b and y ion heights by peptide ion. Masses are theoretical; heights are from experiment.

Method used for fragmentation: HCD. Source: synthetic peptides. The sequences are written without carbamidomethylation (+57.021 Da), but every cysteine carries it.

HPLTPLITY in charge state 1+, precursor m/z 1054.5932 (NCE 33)
235.119 100 b2
283.129 9 y2
348.203 25 b3
396.213 6 y3
449.251 77 b4
546.303 7 b5
606.350 64 y5
659.388 10 b6
707.397 30 y6
772.472 23 b7
873.519 51 b8
917.534 21 y8

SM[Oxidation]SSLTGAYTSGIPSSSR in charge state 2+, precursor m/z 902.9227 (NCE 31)
175.119 5 y1
235.075 18 b2
262.151 3 y2
322.107 7 b3
349.183 3 y3
409.139 6 b4
436.215 4 y4
522.223 3 b5
533.268 100 y5
623.271 5 b6
646.352 3 y6
680.292 2 b7
703.373 14 y7
751.329 5 b8
790.405 18 y8
891.453 30 y9
914.392 2 b9
1054.516 32 y10
1125.553 12 y11
1182.575 42 y12
1283.623 45 y13
1396.707 8 y14
1483.739 5 y15
1570.771 6 y16

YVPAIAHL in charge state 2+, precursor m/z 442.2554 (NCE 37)
132.102 4 y1
263.139 7 b2
269.161 100 y2
311.190 22 y6(2+)
340.198 43 y3
453.282 18 y4
524.319 33 y5
621.372 18 y6
720.440 1 y7

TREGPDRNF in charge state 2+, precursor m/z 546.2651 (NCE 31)
166.086 20 y1
258.156 26 b2
387.199 29 b3
406.704 76 b7(2+)
436.230 89 y3
444.220 14 b4
463.726 58 b8(2+)
648.310 24 y5
656.300 100 b6
705.331 77 y6
834.374 91 y7

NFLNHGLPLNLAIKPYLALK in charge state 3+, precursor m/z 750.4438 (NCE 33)
147.113 55 y1
260.197 34 y2
262.119 43 b2
331.234 18 y3
375.203 29 b3
398.709 3 b7(2+)
416.768 10 y7(2+)
444.318 7 y4
447.235 12 b8(2+)
489.246 7 b4
503.777 8 b9(2+)
508.829 10 y9(2+)
560.799 30 b10(2+)
565.371 4 y10(2+)
617.341 24 b11(2+)
622.392 9 y11(2+)
652.859 6 b12(2+)
683.326 14 b6
704.434 100 y6
727.461 24 y13(2+)
796.410 72 b7
812.513 14 y15(2+)
832.529 34 y7
881.043 16 y16(2+)
938.064 11 y17(2+)
945.613 34 y8
1006.547 12 b9
1016.650 27 y9
1120.590 26 b10
1129.734 8 y10
1233.674 10 b11
1243.777 7 y11
1304.711 16 b12
1417.795 14 b13
1453.914 11 y13

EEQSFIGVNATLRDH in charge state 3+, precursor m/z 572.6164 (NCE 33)
156.077 71 y1
259.092 14 b2
271.104 9 y2
321.172 7 y5(2+)
356.690 7 y6(2+)
387.151 5 b3
413.712 51 y7(2+)
427.205 16 y3
463.246 17 y8(2+)
491.757 97 y9(2+)
540.289 34 y4
548.299 66 y10(2+)
621.833 19 y11(2+)
641.337 63 y5
665.349 33 y12(2+)
712.374 50 y6
729.378 5 y13(2+)
791.357 4 b7
826.417 100 y7
925.485 16 y8
982.506 73 y9
1095.591 11 y10

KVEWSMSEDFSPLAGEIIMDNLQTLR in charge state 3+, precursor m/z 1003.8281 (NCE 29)
175.119 24 y1
288.203 15 y2
357.213 7 b3
389.251 36 y3
517.309 32 y4
543.293 11 b4
552.298 5 y9(2+)
630.393 11 y5
663.787 5 b11(2+)
712.314 14 b12(2+)
744.436 30 y6
761.365 13 b6
768.856 12 b13(2+)
804.374 10 b14(2+)
832.885 12 b15(2+)
842.459 16 y15(2+)
848.397 5 b7
859.463 66 y7
897.406 20 b16(2+)
977.440 12 b8
990.504 100 y8
1103.588 86 y9
1216.672 23 y10
1239.535 13 b10
1326.567 42 b11
1345.714 7 y11
1402.736 29 y12
1473.773 14 y13
1536.704 9 b13

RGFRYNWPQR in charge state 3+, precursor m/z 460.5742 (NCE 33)
175.119 75 y1
200.619 9 y3(2+)
214.130 2 b2
259.153 15 b4(2+)
303.178 10 y2
340.685 3 b5(2+)
361.198 10 b3
397.706 26 b6(2+)
400.230 100 y3
490.746 38 b7(2+)
510.262 3 y7(2+)
539.273 13 b8(2+)
583.796 8 y8(2+)
586.310 22 y4
603.302 36 b9(2+)
612.307 67 y9(2+)
680.363 3 b5
700.353 11 y5
794.406 2 b6
863.416 10 y6

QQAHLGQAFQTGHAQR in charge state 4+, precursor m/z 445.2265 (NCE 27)
175.119 12 y1
233.114 2 b4(2+)
256.140 25 y4(2+)
257.124 11 b2
266.472 1 y7(3+)
284.651 11 y5(2+)
289.656 2 b5(2+)
303.178 14 y2
315.495 11 y8(3+)
318.167 10 b6(2+)
328.162 2 b3
335.175 36 y6(2+)
339.174 2 y9(3+)
374.215 43 y3
381.860 2 y10(3+)
382.196 6 b7(2+)
399.204 36 y7(2+)
417.714 2 b8(2+)
438.562 7 y12(3+)
465.220 8 b4
472.738 76 y8(2+)
484.248 19 y13(3+)
491.249 4 b9(2+)
507.927 38 y14(3+)
508.257 100 y9(2+)
511.274 28 y4
535.262 2 b15(3+)
550.613 5 y15(3+)
555.278 5 b10(2+)
568.295 54 y5
572.286 13 y10(2+)
578.305 5 b5
600.797 58 y11(2+)
635.326 25 b6
657.339 21 y12(2+)
669.343 74 y6
797.401 30 y7
944.470 10 y8
1015.507 5 y9

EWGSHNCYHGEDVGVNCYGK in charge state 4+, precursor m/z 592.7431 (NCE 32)
147.113 7 y1
204.134 19 y2
321.139 10 y5(2+)
367.198 26 y3
370.673 1 y6(2+)
527.228 30 y4
586.222 3 b9(2+)
614.733 6 b10(2+)
636.930 1 y16(3+)
641.271 100 y5
679.254 7 b11(2+)
684.948 8 y18(3+)
736.768 23 b12(2+)
740.340 13 y6
786.302 5 b13(2+)
814.813 35 b14(2+)

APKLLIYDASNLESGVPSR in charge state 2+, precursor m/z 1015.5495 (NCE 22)
175.119 7 y1
297.192 15 b3
359.204 100 y3
410.276 33 b4
523.360 43 b5
602.326 23 y6
636.444 68 b6
731.368 12 y7
799.508 35 b7
914.535 27 b8
931.505 56 y17(2+)
958.495 17 y9
980.031 11 y18(2+)
1045.527 28 y10
1072.604 10 b10
1116.564 45 y11
1186.647 8 b11
1231.591 46 y12
1394.655 97 y13
1428.773 13 b13
1507.739 47 y14
1620.823 31 y15
1671.895 60 b16

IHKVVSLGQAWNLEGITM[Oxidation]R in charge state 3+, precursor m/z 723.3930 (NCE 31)
175.119 39 y1
212.105 13 y3(2+)
251.150 53 b2
322.154 7 y2
423.202 41 y3
478.314 17 b4
481.793 14 b9(2+)
517.311 27 b10(2+)
577.382 27 b5
593.308 100 y5
610.351 24 b11(2+)
667.372 33 b12(2+)
722.350 99 y6
777.498 16 b7
834.520 8 b8
835.434 59 y7
949.477 82 y8
1033.615 43 b10
1135.556 31 y9
1206.594 9 y10